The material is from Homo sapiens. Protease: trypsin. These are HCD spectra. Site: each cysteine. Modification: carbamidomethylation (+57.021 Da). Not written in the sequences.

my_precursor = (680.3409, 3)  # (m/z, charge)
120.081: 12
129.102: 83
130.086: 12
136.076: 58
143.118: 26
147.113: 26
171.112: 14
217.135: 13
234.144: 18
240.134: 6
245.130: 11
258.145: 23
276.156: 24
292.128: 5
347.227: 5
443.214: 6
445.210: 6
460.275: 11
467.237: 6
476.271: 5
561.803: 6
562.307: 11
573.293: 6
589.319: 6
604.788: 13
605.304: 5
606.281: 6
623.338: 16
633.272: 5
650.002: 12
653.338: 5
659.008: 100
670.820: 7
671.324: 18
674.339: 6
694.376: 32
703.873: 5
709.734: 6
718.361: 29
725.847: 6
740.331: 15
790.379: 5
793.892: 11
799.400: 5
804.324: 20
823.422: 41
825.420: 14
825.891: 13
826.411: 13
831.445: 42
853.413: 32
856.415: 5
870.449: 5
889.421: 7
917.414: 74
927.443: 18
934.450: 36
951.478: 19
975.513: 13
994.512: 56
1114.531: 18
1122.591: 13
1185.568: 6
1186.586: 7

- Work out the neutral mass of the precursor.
  Take the m/z, subtract 1.00728, multiply what remains by 3, and you get 2038.001 Da.

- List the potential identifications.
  {"AM(+15.99)REENGLKYIEEAIEK": "99%"}

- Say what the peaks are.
  129.102 [y1-H2O], 130.086 [y1-NH3], 136.076 [Y immonium], 147.113 [y1], 258.145 [y2-H2O], 276.156 [y2], 443.214 [IEEA internal], 460.275 [y4], 561.803 [y9²⁺], 589.319 [y5], 604.788 [b10²⁺], 633.272 [b5], 659.008 [precursor-CH4SO³⁺], 674.339 [precursor-H2O³⁺], 703.873 [y12²⁺], 718.361 [y6], 725.847 [b12²⁺], 740.331 [b7-CH4SO], 790.379 [b13²⁺], 804.324 [b7], 825.891 [b14²⁺], 831.445 [y7], 853.413 [b8-CH4SO], 889.421 [a8], 917.414 [b8], 994.512 [y8], 1122.591 [y9]

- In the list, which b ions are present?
  b5, b7, b8, b10, b12, b13 and b14.

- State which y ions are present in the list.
  y1, y2, y4, y5, y6, y7, y8, y9 and y12.